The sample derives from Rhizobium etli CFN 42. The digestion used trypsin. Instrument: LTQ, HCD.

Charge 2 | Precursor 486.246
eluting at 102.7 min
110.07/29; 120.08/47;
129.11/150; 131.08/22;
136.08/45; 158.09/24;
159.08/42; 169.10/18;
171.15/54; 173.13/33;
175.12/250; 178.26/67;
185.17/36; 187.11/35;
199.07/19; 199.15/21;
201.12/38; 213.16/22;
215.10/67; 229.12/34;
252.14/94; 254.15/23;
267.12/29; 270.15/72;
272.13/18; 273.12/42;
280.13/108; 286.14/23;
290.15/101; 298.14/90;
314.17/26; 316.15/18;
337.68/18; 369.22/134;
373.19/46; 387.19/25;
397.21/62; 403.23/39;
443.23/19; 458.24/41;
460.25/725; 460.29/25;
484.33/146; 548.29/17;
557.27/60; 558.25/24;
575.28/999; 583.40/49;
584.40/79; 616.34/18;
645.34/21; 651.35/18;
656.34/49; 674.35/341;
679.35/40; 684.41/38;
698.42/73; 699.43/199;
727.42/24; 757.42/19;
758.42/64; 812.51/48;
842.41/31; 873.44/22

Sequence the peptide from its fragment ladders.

The precursor ion at m/z 486.246 carries charge 2+, so its neutral mass is 970.477 Da.

The y series goes from the C-terminus, and its starting value is water plus a proton (19.018):
y1 175.12: +156.10 = R
y2 290.15: +115.03 = D
y3 403.23: +113.08 = L/I
y4 460.25: +57.02 = G
y5 575.28: +115.03 = D
y6 674.35: +99.07 = V
Gap between the last y ion and the whole peptide (MH+): 297.13 = a stretch that the mass alone does not identify

b ladder from the N-terminus, baseline proton = 1.007:
b(n) 199.07: +198.06 = a stretch that the mass alone does not identify
b(n) 298.14: +99.07 = V
b(n) 397.21: +99.07 = V

What the steps support is [198.06 Da]VVDGLDR; they leave the rest open. Any L could be I.

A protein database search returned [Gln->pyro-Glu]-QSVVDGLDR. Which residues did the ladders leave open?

- [Gln->pyro-Glu]-QS: calculated 198.064, observed 198.06
Whole peptide: calculated 970.472 Da, measured 970.477.

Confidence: 99%
Labelled peaks:
y(1)-NH3 158.09
internal SV-H2O 169.10
internal VV-CO 171.15
y(1) 175.12
internal SV 187.11
b(2) 199.07
internal VV 199.15
internal LD-CO 201.12
internal VD 215.10
internal LD 229.12
a(3) 270.15
internal VDG 272.13
y(2)-NH3 273.12
b(3)-H2O 280.13
internal DGL 286.14
y(2) 290.15
b(3) 298.14
internal VVD 314.17
y(6)++ 337.68
a(4) 369.22
b(4) 397.21
y(3) 403.23
y(4)-NH3 443.23
y(4) 460.25
y(5)-H2O 557.27
y(5)-NH3 558.25
y(5) 575.28
y(6)-H2O 656.34
y(6) 674.35